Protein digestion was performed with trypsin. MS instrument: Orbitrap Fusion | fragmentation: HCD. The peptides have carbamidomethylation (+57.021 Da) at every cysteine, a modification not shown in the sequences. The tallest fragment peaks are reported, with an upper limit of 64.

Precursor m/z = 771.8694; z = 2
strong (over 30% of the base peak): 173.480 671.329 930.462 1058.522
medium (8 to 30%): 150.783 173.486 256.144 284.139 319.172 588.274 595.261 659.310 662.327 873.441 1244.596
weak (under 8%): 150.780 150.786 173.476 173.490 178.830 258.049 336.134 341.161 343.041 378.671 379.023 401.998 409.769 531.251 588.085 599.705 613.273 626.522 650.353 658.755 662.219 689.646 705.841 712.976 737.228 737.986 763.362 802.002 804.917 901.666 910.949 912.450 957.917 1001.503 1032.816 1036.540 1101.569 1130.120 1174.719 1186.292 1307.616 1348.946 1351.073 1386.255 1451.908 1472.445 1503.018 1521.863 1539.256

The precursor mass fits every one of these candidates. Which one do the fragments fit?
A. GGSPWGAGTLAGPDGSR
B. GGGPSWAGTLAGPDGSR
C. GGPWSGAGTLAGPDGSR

A

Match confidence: confident
Identified fragments:
y(3): 319.172
int PWG: 341.161
y(5): 531.251
y(6): 588.274
b(7)-H2O: 595.261
b(7): 613.273
y(7): 659.310
y(14)-H2O++: 662.327
y(14)++: 671.329
y(15)-H2O++: 705.841
y(9): 873.441
y(10)-H2O: 912.450
y(10): 930.462
y(11): 1001.503
y(12): 1058.522
y(13): 1244.596